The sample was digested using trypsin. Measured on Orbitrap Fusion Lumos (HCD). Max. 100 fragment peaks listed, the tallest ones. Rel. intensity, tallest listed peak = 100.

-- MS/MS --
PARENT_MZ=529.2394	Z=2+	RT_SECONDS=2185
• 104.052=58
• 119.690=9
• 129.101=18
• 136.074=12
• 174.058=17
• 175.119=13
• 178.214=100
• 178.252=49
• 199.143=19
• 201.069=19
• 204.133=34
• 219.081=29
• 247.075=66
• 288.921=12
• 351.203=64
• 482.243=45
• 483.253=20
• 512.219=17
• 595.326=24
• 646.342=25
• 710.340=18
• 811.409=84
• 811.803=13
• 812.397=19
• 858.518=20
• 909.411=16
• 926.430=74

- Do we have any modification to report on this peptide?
  The answer is no.

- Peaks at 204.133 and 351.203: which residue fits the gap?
  With a residue mass of 147.068, phenylalanine (F) matches the gap of 147.070.

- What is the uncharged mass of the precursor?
  1056.464 Da, found by subtracting 1.00728 from the m/z and multiplying the difference by 2.

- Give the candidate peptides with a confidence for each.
  MDTDIMFGK
Posterior probability: 99%

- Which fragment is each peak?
  imm. M 104.052, y1-H2O+ 129.101, y2+ 204.133, a2+ 219.081, b2+ 247.075, y3+ 351.203, y4+ 482.243, y5+ 595.326, y7+ 811.409, y8-NH3+ 909.411, y8+ 926.430

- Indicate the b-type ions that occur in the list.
  b2.

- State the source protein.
  Uncharacterized protein (I4F81_012578, A0ACC3CJH4, Pyropia yezoensis), residues 462 to 470.

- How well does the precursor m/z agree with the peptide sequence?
  Compared with the calculated m/z (529.2383), the error amounts to +2.1 ppm.